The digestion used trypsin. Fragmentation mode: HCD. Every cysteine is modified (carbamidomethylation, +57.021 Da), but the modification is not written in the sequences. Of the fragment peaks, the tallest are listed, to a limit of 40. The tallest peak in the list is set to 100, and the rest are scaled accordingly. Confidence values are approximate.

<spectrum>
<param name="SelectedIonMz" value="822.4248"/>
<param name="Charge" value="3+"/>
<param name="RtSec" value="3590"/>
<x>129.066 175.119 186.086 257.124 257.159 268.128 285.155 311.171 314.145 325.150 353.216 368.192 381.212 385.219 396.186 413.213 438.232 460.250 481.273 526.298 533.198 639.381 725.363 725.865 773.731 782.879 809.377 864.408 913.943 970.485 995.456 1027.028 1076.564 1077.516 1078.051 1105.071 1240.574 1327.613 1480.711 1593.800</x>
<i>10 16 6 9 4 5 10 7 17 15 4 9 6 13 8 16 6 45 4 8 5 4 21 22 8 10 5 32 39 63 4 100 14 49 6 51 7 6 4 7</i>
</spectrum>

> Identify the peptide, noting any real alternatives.
GAQGVILVYDIANRWSFDGIDR
Certainty: high
Runners-up: none found

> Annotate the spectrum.
y1 +R (175.119); y4 +GID (460.250); y7 +SFD (809.377); y8 +W (995.456); y12++ (725.363); y13++ +D (782.879); y14++ +Y (864.408); y15++ +V (913.943); y16++ +L (970.485); y17++ +I (1027.028); y18++ +V (1076.564); y19++ +G (1105.071); b2 +GA (129.066); b3 +Q (257.124); b4 +G (314.145); b5 +V (413.213); b6 +I (526.298); b7 +L (639.381); y3-H2O (385.219); b5-NH3 (396.186); internal QG (186.086); internal QGV (285.155); y12++ iso1 (725.865)

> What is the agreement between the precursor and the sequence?
m/z (calc) = 822.4239; error = +1.1 ppm.

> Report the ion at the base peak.
The peak at m/z 1027.028 is y17++: the last 17 residues (ILVYDIANRWSFDGIDR), charge 2+.